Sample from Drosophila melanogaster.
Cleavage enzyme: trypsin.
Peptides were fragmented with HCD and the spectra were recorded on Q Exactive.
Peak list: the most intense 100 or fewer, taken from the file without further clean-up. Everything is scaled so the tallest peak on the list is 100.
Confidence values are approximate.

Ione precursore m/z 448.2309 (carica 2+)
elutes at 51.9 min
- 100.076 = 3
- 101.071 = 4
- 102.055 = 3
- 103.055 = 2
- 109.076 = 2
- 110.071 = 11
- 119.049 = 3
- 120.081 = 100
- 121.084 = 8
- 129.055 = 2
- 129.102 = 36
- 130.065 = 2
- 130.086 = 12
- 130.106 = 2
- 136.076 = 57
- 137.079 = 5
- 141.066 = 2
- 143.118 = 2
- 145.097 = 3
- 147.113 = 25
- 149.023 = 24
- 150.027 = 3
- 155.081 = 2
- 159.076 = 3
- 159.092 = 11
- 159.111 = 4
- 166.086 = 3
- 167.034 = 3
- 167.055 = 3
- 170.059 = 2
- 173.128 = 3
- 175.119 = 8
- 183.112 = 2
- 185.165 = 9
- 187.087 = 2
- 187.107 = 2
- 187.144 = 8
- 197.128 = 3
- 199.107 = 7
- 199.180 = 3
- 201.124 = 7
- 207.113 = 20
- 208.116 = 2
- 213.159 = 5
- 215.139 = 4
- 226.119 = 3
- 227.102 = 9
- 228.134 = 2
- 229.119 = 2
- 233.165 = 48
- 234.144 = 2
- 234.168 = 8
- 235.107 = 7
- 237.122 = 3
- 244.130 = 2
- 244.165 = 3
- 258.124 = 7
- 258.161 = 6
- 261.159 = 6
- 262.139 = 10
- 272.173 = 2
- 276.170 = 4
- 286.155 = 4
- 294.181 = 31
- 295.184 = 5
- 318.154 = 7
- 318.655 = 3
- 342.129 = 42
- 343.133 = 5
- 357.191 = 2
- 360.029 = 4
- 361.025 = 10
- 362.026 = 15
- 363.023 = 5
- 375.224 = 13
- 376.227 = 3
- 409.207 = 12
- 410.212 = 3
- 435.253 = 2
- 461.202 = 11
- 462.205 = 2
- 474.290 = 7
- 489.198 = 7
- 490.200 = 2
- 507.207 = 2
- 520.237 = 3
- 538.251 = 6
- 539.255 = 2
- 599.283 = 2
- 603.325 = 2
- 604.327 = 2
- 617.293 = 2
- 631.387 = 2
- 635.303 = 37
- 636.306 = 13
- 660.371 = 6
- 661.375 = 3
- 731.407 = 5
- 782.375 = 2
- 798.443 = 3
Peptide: LFPEDFK - near certain
Molecular formula: C44H62N8O12
Theoretical neutral mass: 894.4487 Da
Error: -1.6 ppm
Cleavages seen: 6 of 6
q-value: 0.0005
Protein match: Transcription initiation factor IIB (TfIIB, P29052)
Location: 298-304
Protein's organism: Drosophila melanogaster
Order taken from the database: none
Peak annotations:
m/z 102.06: E immonium
m/z 120.08: F immonium
m/z 121.08: F immonium iso1
m/z 129.10: y1-H2O
m/z 130.09: y1-NH3
m/z 130.11: y1-H2O iso1
m/z 147.11: y1
m/z 233.17: a2
m/z 234.17: a2 iso1
m/z 261.16: b2
m/z 276.17: y2-H2O
m/z 294.18: y2
m/z 295.18: y2 iso1
m/z 318.15: y5++
m/z 318.66: y5++ iso1
m/z 342.13: internal PED
m/z 343.13: internal PED iso1
m/z 409.21: y3
m/z 410.21: y3 iso1
m/z 489.20: internal FPED
m/z 490.20: internal FPED iso1
m/z 520.24: y4-H2O
m/z 538.25: y4
m/z 539.26: y4 iso1
m/z 617.29: y5-H2O
m/z 635.30: y5
m/z 636.31: y5 iso1
m/z 782.38: y6